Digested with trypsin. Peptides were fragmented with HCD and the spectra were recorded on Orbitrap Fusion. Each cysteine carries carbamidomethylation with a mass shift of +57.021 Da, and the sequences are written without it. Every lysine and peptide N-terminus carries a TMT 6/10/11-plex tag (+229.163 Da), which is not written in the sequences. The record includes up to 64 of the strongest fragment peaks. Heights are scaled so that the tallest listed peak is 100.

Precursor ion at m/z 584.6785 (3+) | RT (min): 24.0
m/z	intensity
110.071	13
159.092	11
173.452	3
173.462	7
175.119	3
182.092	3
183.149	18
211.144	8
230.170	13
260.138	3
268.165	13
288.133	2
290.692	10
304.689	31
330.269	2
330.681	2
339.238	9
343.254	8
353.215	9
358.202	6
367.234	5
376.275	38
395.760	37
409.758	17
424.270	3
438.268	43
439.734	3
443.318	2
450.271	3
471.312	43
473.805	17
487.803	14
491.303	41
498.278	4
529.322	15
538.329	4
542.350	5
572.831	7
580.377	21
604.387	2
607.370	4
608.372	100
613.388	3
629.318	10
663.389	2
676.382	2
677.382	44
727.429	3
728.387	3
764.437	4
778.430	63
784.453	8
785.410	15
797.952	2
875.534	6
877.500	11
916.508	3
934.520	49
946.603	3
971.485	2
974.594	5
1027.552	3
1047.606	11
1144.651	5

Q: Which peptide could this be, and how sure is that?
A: LQHPLGVTWDK - 0.99

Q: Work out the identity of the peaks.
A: b3 (608.372), y4 (778.430), y6 (934.520), y3 (677.382), b2 (471.312), b6^2+ (438.268), y2 (491.303), y1 (376.275), b3^2+ (304.689), a3 (580.377), internal PL-28 (183.149), b5^2+ (409.758), b8-18^2+ (529.322), b7^2+ (487.803), internal PLG (268.165), imm. H (110.071), cleaved tag (230.170), imm. W (159.092), y5 (877.500), y7 (1047.606), b4^2+ (353.215), b1 (343.254), internal PL (211.144), y8^2+ (572.831), b6 (875.534), y8 (1144.651), b7 (974.594), internal PLGV (367.234), b8^2+ (538.329), internal TW-28 (260.138), y6-18 (916.508), a7 (946.603), y3-17^2+ (330.681), a2 (443.318), internal TW (288.133)
Likely interfering peptide: LAQANGWGVMVSHR (3+), giving y1 (175.119), y4 (498.278), b3 (542.350), b4 (613.388), y5 (629.318), b5 (727.429), y6 (728.387), b6 (784.453), y7 (785.410), y8 (971.485), b8 (1027.552)